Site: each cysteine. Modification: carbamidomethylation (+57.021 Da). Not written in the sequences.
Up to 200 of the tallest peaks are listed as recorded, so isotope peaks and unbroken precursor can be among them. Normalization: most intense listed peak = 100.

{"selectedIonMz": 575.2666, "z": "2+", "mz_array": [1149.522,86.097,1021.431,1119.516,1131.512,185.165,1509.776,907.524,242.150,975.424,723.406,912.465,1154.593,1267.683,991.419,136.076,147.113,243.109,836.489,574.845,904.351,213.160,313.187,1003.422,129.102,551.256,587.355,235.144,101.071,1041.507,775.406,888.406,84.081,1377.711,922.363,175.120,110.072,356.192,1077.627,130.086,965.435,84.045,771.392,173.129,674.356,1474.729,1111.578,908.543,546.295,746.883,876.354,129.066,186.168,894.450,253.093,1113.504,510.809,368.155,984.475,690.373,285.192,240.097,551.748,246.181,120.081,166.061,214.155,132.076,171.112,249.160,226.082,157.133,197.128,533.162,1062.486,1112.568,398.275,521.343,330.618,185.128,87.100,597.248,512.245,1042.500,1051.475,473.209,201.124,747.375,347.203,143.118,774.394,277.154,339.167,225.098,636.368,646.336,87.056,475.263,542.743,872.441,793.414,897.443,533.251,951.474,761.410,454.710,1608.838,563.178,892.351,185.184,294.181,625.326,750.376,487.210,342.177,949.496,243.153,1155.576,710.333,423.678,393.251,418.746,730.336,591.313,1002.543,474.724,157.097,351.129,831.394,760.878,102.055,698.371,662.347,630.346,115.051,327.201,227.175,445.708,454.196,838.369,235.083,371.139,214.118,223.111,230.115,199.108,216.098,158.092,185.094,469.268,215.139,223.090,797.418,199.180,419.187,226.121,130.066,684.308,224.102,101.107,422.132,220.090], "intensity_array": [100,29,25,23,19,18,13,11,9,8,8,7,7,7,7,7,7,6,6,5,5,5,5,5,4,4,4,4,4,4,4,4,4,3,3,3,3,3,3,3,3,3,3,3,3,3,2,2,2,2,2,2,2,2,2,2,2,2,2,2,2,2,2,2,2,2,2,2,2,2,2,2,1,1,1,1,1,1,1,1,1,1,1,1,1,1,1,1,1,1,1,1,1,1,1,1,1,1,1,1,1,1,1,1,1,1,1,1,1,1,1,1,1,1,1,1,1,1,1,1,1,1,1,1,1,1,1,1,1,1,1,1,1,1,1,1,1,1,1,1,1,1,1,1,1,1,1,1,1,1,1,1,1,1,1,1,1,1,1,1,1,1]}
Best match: SPGPGEPPFVK plus a calcium ion in place of two protons (+37.947 Da), site not determined
Confidence: 40%
Neutral mass: 1148.519 Da
Ions assigned: 147.113 = y1 | 246.181 = y2 | 393.251 = y3 | 587.355 = y5 | 294.181 = y5^2+ | 454.710 = y8^2+ | 965.435 = y9 | 1062.486 = y10 | 185.094 = b2 | 339.167 = b4 | 563.178 = b6 | 904.351 = b9 | 1003.422 = b10 | 129.102 = y1-18 | 130.086 = y1-17 | 445.708 = y8-18^2+ | 224.102 = b3-18 | 157.097 = a2 | 214.118 = a3 | 876.354 = a9 | 975.424 = a10 | 1149.522 = p | 84.081 = K-17 immonium | 101.107 = K immonium | 120.081 = F immonium

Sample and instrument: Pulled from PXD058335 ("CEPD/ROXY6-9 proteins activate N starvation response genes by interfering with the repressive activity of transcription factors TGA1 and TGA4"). Sample organism: Arabidopsis thaliana. Conditions of this sample: strain: Col-0; material: root; treatment: biotin 150 µM, 1 h; extract: streptavidin pull-down of biotinylated proteins. Proteolysis: trypsin. Acquisition was done on Q Exactive HF. Fragments with a clear isotope pattern were recalculated as singly charged ions.